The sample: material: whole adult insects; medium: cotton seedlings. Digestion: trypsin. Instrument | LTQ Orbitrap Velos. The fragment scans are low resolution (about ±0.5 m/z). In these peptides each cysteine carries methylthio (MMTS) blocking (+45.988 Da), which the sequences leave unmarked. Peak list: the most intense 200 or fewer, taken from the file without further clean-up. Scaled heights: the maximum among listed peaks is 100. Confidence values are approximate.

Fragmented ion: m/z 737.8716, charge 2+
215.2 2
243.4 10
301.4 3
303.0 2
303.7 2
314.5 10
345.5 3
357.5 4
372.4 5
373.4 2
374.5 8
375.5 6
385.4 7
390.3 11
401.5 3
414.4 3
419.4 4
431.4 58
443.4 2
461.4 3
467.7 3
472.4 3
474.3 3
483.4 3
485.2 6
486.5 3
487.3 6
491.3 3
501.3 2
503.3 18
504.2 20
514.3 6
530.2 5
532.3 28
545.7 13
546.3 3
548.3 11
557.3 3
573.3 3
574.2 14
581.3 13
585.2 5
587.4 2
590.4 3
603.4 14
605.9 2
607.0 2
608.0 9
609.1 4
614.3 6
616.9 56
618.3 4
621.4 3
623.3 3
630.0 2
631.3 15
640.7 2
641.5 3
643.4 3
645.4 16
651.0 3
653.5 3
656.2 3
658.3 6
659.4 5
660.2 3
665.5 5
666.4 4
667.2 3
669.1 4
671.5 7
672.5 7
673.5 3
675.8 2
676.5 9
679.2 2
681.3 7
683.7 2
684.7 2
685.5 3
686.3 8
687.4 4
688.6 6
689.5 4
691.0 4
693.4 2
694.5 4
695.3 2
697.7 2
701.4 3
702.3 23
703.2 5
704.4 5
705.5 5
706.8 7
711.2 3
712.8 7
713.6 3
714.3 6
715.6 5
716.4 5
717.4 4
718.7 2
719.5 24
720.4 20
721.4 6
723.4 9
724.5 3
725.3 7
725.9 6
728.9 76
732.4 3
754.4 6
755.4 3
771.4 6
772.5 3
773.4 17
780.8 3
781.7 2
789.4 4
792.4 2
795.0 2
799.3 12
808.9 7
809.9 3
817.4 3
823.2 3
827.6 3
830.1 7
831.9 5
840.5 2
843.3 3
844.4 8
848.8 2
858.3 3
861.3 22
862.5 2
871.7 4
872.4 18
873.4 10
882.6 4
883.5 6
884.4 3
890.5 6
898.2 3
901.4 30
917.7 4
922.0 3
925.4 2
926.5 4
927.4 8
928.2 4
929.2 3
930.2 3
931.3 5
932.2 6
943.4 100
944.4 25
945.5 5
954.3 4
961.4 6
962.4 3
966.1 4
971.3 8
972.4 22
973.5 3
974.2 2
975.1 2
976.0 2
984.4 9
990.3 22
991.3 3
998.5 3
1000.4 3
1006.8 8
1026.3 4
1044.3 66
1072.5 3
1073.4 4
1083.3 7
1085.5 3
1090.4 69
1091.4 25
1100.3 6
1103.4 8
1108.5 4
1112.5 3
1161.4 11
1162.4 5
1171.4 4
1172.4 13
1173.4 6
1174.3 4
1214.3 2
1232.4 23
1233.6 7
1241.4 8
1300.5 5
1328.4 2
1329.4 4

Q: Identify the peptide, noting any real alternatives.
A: {"(ac)-M(ox)EALAGAQLTGAQR": 0.99}

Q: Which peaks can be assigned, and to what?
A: 390.3 b3, 431.4 y4, 485.2 b4-H2O, 503.3 b4, 532.3 y5, 574.2 b5, 603.4 a6, 631.3 b6, 645.4 y6, 702.3 b7, 703.2 b7 M+1, 728.9 prec-H2O^2, 773.4 y7, 844.4 y8, 901.4 y9, 925.4 b9-H2O, 943.4 b9, 944.4 b9 M+1, 972.4 y10, 973.5 y10 M+1, 1044.3 b10, 1172.4 b12, 1173.4 b12 M+1, 1300.5 b13

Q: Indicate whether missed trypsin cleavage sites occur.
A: There are none.

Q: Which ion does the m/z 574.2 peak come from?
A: The signal at m/z 574.2 is annotated b5: the first 5 residues (MEALA), charge 1+.